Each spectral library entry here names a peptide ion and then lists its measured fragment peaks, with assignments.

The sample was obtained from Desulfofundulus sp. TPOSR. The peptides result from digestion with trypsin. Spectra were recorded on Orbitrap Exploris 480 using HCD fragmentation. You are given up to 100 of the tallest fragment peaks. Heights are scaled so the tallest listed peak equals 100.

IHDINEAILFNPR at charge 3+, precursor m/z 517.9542
101.072 → 2
102.056 → 10 [imm E]
108.562 → 2
110.072 → 6 [imm H]
120.081 → 16 [imm F]
129.103 → 5
130.050 → 3
132.103 → 7
136.077 → 5
141.104 → 7
147.114 → 3
155.119 → 3
157.135 → 4 [int. AI-CO]
164.876 → 2
166.062 → 2
166.154 → 2
166.394 → 2
169.098 → 8
175.121 → 6 [y1]
183.115 → 4
185.130 → 3 [int. AI]
185.167 → 2
199.182 → 6 [int. IL-CO]
200.140 → 22 [int. IN-CO]
203.141 → 3
227.176 → 2 [int. IL]
228.136 → 3 [int. IN]
233.167 → 7 [int. LF-CO]
251.152 → 7 [b2]
255.146 → 15 [y2-NH3]
261.162 → 3 [int. LF]
262.121 → 4 [int. FN]
272.173 → 14 [y2]
282.183 → 3
297.158 → 3 [b5^2]
315.130 → 3 [int. NEA]
323.690 → 2 [y5^2]
339.167 → 5
347.683 → 4
353.166 → 5 [b6-NH3^2]
361.679 → 9 [b6^2]
366.179 → 13 [b3]
369.191 → 7 [y3-NH3]
374.691 → 2
379.677 → 2
386.216 → 23 [y3]
397.197 → 7 [b7^2]
442.224 → 8
479.264 → 10 [b4]
480.220 → 2 [int. HDIN]
487.296 → 2
492.905 → 2
496.298 → 5
500.291 → 5
533.202 → 1
533.285 → 98 [y4]
535.301 → 2
565.305 → 2
576.288 → 3
578.794 → 6
593.305 → 17 [b5]
609.265 → 6
614.312 → 5
646.264 → 1
646.370 → 100 [y5]
653.834 → 2
662.831 → 12
680.302 → 6
694.361 → 4
704.355 → 4
705.341 → 4
706.333 → 3
720.401 → 2
721.407 → 2
722.351 → 51 [b6]
722.513 → 3
724.365 → 2
748.367 → 2
759.454 → 40 [y6]
765.390 → 8 [a7]
766.404 → 2
775.381 → 6 [b7-H2O]
776.363 → 8 [b7-NH3]
793.389 → 57 [b7]
799.413 → 5
830.490 → 6 [y7]
885.642 → 2
889.441 → 2 [b8-NH3]
906.472 → 16 [b8]
914.442 → 3
1043.492 → 6
1156.570 → 5
1227.621 → 3
1499.615 → 2
Estimated confidence: 90%

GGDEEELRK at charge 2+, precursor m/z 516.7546
101.071 → 2
101.107 → 3 [imm K]
102.055 → 19 [imm E]
110.072 → 2
115.051 → 29 [b2]
115.637 → 2
127.051 → 4
128.469 → 2
129.103 → 24 [y1-H2O]
129.712 → 2
130.087 → 5 [y1-NH3]
145.062 → 4 [int. GD-CO]
147.114 → 14 [y1]
158.093 → 12
171.150 → 17
173.057 → 9 [int. GD]
175.120 → 9
185.093 → 3
199.145 → 5
217.083 → 12 [int. DE-CO]
230.078 → 48 [b3]
234.145 → 4
241.084 → 4 [int. EE-H2O]
242.191 → 3
245.078 → 20 [int. DE]
258.145 → 2
259.094 → 6 [int. EE]
276.156 → 3
284.087 → 5 [int. GDE-H2O]
286.187 → 3 [y2-NH3]
288.205 → 6
296.089 → 7
302.099 → 5 [int. GDE]
303.216 → 20 [y2]
328.689 → 5 [y5-H2O^2]
331.127 → 10 [a4]
337.693 → 3 [y5^2]
341.111 → 6 [b4-H2O]
359.120 → 12 [b4]
374.118 → 3 [int. DEE]
384.208 → 7
386.700 → 9
393.213 → 52 [y6-H2O^2]
398.290 → 3 [y3-H2O]
402.218 → 35 [y6^2]
416.300 → 31 [y3]
417.243 → 5
419.727 → 4
432.223 → 4
432.719 → 3
441.722 → 7
443.140 → 3
450.725 → 6 [y7-H2O^2]
456.240 → 3
459.733 → 56 [y7^2]
470.154 → 4 [b5-H2O]
477.112 → 2
479.236 → 7 [y8-H2O^2]
488.164 → 4 [b5]
488.243 → 47 [y8^2]
498.745 → 4
499.236 → 8
507.750 → 33 [prec-H2O^2]
527.330 → 7 [y4-H2O]
528.292 → 4
545.343 → 61 [y4]
546.277 → 3
547.260 → 3
573.335 → 3
639.319 → 4
656.379 → 15 [y5-H2O]
657.362 → 12 [y5-NH3]
664.316 → 3
674.238 → 5
674.386 → 100 [y5]
772.385 → 9
785.424 → 14 [y6-H2O]
786.407 → 7 [y6-NH3]
790.357 → 5
792.377 → 5
803.433 → 38 [y6]
834.326 → 42
886.398 → 10 [b8]
900.447 → 4 [y7-H2O]
901.435 → 3 [y7-NH3]
903.456 → 4
904.424 → 10
905.443 → 9
918.456 → 21 [y7]
933.397 → 6
934.414 → 4
Estimated confidence: 99%

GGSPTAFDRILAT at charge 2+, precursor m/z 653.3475
120.066 → 42 [y1]
120.081 → 14 [imm F]
129.103 → 11
157.062 → 5
157.098 → 6 [int. SP-CO]
157.134 → 8 [int. LA-CO]
171.113 → 22 [int. PT-CO]
173.093 → 24 [y2-H2O]
174.089 → 6 [a3]
181.098 → 13 [int. PT-H2O]
184.073 → 5 [b3-H2O]
185.093 → 8 [int. SP]
185.130 → 12 [int. LA]
191.104 → 36 [y2]
199.109 → 30 [int. PT]
202.083 → 19 [b3]
227.176 → 4 [int. IL]
252.136 → 14 [int. PTA-H2O]
268.132 → 7
269.128 → 5
270.146 → 9 [int. PTA]
273.121 → 4
286.178 → 10 [y3-H2O]
339.168 → 5
344.677 → 7
364.165 → 5
379.187 → 4
382.175 → 10 [b5-H2O]
387.222 → 7
389.219 → 4
400.185 → 7 [b5]
401.218 → 18
421.735 → 7
425.220 → 5
435.200 → 6
435.733 → 10
436.211 → 7 [b9-H2O^2]
443.765 → 9
444.736 → 5
453.212 → 17 [b6-H2O]
457.760 → 31
471.221 → 9 [b6]
478.275 → 7
478.758 → 10
487.760 → 13
492.275 → 12
492.759 → 11
493.278 → 29
501.759 → 7 [b10^2]
502.276 → 6
521.807 → 7
527.792 → 7
528.288 → 11
535.301 → 10
535.792 → 4
536.797 → 4
543.804 → 17 [y10-H2O^2]
544.304 → 18 [y10-H2O^2 isotope]
549.299 → 9 [b11-H2O^2]
552.809 → 77 [y10^2]
558.806 → 5
573.374 → 18 [y5]
579.820 → 5
584.820 → 9
587.320 → 36 [y11-H2O^2]
635.335 → 5
644.344 → 4 [prec-H2O^2]
645.373 → 4
688.405 → 41 [y6]
716.414 → 14
773.464 → 12
787.450 → 11
799.443 → 6
801.436 → 12
817.463 → 6 [y7-H2O]
835.472 → 100 [y7]
844.502 → 8
888.485 → 13
889.413 → 19 [b9]
902.531 → 5
906.509 → 98 [y8]
914.514 → 18
945.550 → 6
973.557 → 5
974.510 → 13 [a10]
984.491 → 6 [b10-H2O]
985.561 → 12
989.546 → 10 [y9-H2O]
1002.509 → 36 [b10]
1003.529 → 13
1007.558 → 73 [y9]
1017.543 → 20
1073.558 → 4
1074.583 → 8
1086.600 → 6 [y10-H2O]
1087.595 → 19 [a11]
1104.609 → 45 [y10]
1105.626 → 17
1115.594 → 47 [b11]
1186.630 → 12 [b12]
Estimated confidence: 99%

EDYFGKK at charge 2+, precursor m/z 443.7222
101.108 → 2 [imm K]
102.056 → 18 [a1]
110.072 → 1
120.072 → 1
120.081 → 54 [imm F]
129.103 → 48 [y1-H2O]
130.087 → 13 [y1-NH3]
136.063 → 2
136.065 → 1
136.076 → 100 [imm Y]
141.103 → 1
147.114 → 27 [y1]
155.083 → 2
157.135 → 1
169.098 → 1
175.121 → 2
181.062 → 9
186.125 → 31 [int. GK]
199.073 → 16
199.109 → 1
204.135 → 3
209.057 → 1
217.083 → 10 [a2]
220.301 → 1
227.068 → 14 [b2-H2O]
233.095 → 2
240.156 → 1 [y4^2]
245.078 → 13 [b2]
251.104 → 7 [int. DY-CO]
257.199 → 2 [y2-H2O]
261.089 → 1
263.109 → 3
275.210 → 8 [y2]
279.101 → 2 [int. DY]
280.168 → 1
283.146 → 8 [int. YF-CO]
311.142 → 4 [int. YF]
313.174 → 3 [y5-NH3^2]
314.220 → 4 [y3-H2O]
315.206 → 3 [y3-NH3]
321.686 → 16 [y5^2]
332.179 → 2
332.231 → 55 [y3]
332.283 → 1
333.193 → 6 [int. FGK]
344.125 → 3
351.207 → 3
362.137 → 8
379.197 → 5 [y6^2]
379.703 → 3
390.132 → 8 [b3-H2O]
400.195 → 1
408.143 → 4 [b3]
425.711 → 4
434.638 → 2
434.716 → 77 [prec-H2O^2]
461.291 → 3 [y4-H2O]
462.278 → 2 [y4-NH3]
479.210 → 2
479.300 → 63 [y4]
491.196 → 2
496.258 → 2 [int. YFGK]
509.203 → 2
514.273 → 2
516.320 → 2
527.305 → 3
537.199 → 1 [b4-H2O]
585.358 → 2
624.361 → 2
642.364 → 37 [y5]
645.359 → 4
685.374 → 1
722.328 → 1
740.331 → 8 [b6]
757.391 → 19 [y6]
827.508 → 1
Estimated confidence: 99%

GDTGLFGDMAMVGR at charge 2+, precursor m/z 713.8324
101.072 → 7
102.056 → 22
104.054 → 9 [imm M]
110.072 → 17
110.237 → 5
120.082 → 19 [imm F]
129.103 → 28
136.077 → 13
166.061 → 7
169.098 → 12
175.121 → 11 [y1]
189.122 → 5
201.125 → 8
215.139 → 6
228.136 → 6
229.118 → 6
237.137 → 21
241.085 → 7
250.004 → 6
313.117 → 11 [b4-H2O]
325.192 → 7
326.177 → 6
331.126 → 8 [b4]
336.205 → 28
398.208 → 7
401.378 → 5
416.215 → 9 [a5]
444.214 → 11 [b5]
460.598 → 6
460.928 → 6
475.191 → 5
483.811 → 5
494.277 → 6
532.325 → 7
533.281 → 6 [y5]
549.801 → 24
568.303 → 8
606.349 → 9
641.865 → 12
645.412 → 12
664.330 → 18 [y6]
681.883 → 6
690.390 → 100
697.346 → 13
699.793 → 6
705.369 → 7
716.375 → 8
718.895 → 8
719.397 → 8
740.910 → 63
774.453 → 12
779.364 → 9 [y7]
782.935 → 10
788.953 → 6
797.453 → 38
804.404 → 7
833.466 → 9
836.383 → 56 [y8]
852.979 → 28
861.492 → 25
871.422 → 7
903.501 → 10
911.017 → 15
919.654 → 6
933.475 → 11
964.516 → 9
983.450 → 70 [y9]
1022.516 → 9
1032.535 → 29
1033.552 → 10
1038.558 → 7
1040.078 → 7
1049.472 → 7
1081.578 → 11
1096.531 → 12 [y10]
1098.602 → 9
1131.607 → 11
1153.574 → 8 [y11]
1259.673 → 10
Estimated confidence: 99%